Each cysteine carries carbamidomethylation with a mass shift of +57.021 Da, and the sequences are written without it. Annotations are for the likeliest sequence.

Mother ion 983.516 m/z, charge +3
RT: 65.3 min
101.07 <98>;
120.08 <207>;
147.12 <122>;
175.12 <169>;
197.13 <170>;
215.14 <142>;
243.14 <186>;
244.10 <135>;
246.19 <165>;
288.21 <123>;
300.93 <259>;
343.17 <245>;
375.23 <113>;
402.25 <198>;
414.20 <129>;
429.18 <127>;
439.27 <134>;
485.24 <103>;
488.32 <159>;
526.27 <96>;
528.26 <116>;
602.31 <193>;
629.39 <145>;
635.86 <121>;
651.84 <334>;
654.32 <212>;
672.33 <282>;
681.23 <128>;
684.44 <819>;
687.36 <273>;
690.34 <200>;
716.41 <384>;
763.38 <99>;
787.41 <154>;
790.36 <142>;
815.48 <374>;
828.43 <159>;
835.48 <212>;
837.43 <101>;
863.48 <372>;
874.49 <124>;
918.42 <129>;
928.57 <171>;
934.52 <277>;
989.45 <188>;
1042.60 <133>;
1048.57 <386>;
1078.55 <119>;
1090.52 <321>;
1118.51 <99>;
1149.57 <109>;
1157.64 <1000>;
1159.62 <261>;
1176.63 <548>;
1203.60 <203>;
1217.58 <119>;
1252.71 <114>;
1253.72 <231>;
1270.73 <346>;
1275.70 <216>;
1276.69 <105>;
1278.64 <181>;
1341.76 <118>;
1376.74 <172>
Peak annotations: 101.07 imm Q; 120.08 imm F; 175.12 y1; 288.21 y2; 402.25 y3; 526.27 b5-H2O; 629.39 y5; 716.41 y6; 787.41 b8; 863.48 y7; 934.52 y8; 1048.57 y9; 1090.52 b11; 1176.63 y10; 1203.60 b12; 1275.70 y11; 1376.74 y12
Rank 1: MPTTLTAASTDIVAAQTVQNAFSNLNLR, 0.90
Calculated mass: 2947.5073 Da
Matched intensity: 30%
Cleavages seen: 14 of 27
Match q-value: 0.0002
Source protein: Glycerol-3-phosphate dehydrogenase [NAD(P)+] (gpsA, A0A291C1L3)
Precursor neutral mass: 2947.526 Da

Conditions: Digest: trypsin. Spectra were acquired by HCD fragmentation; the instrument was Q Exactive HF-X.